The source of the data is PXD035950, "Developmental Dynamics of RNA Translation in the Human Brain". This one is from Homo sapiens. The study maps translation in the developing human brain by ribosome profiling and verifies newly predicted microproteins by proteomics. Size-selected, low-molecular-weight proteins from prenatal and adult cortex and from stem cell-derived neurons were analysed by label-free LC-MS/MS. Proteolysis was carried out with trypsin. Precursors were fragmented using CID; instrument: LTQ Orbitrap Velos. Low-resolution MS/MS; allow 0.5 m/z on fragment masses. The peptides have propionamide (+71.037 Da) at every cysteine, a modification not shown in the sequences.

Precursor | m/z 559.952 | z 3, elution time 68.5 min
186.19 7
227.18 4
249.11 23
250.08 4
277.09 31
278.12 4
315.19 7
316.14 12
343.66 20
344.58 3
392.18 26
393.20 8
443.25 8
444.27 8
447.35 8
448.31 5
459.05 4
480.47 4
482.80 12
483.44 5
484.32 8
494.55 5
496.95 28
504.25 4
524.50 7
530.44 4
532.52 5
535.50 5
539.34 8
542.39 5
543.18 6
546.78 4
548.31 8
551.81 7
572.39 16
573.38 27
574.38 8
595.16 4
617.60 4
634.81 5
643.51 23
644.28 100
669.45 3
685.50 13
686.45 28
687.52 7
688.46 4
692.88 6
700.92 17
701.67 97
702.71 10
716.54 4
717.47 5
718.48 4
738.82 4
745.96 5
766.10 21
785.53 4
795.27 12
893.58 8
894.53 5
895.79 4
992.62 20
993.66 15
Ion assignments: 316.14 is y3 | 444.27 is y4 | 573.38 is y5 | 686.45 is y6 | 343.66 is y6++ | 785.53 is y7 | 644.28 is y11++ | 701.67 is y12++ | 766.10 is y13++ | 277.09 is b2 | 392.18 is b3 | 893.58 is b7 | 447.35 is b7++ | 992.62 is b8 | 496.95 is b8++ | 795.27 is b13++ | 249.11 is a2 | 574.38 is y5 13C | 687.52 is y6 13C | 894.53 is b7 13C | 993.66 is b8 13C
Possible peptides: {"FEDPKFEVIEKPQ(deam)A": 0.90}
Modifications: deamidation on Q13
Molecular formula: C78H116N16O25
Explained intensity: 64%
Bond coverage: 9 of 13
Protein: ATP synthase peripheral stalk subunit F6, mitochondrial (ATP5PF, P18859)
Location: 95-108
Protein's organism: Homo sapiens
Neutral mass: 1676.834 Da
Order not fixed by the main ion series: P4-E7, P12-Q13